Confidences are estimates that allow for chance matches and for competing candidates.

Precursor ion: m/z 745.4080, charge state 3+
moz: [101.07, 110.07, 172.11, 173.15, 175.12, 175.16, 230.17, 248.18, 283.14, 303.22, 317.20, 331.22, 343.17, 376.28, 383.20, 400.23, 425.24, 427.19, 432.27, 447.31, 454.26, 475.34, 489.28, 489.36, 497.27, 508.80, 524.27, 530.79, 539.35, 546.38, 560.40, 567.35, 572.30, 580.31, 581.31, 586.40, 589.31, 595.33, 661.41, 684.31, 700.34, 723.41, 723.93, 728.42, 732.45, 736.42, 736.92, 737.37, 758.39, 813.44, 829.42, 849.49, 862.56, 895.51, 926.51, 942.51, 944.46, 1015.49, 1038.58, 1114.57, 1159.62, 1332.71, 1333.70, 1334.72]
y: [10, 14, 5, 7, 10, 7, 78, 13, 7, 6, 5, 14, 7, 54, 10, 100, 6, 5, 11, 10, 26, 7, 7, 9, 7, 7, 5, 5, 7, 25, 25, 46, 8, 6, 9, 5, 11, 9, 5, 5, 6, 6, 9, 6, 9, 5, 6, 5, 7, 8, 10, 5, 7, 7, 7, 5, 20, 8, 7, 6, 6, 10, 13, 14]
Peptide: none found
Measured neutral mass: 2233.202 Da

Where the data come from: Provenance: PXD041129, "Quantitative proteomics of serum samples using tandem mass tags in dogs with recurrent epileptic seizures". Sample organism: Canis lupus. Recorded for this sample: material: serum. The proteins underwent trypsin digestion. Run on Q Exactive.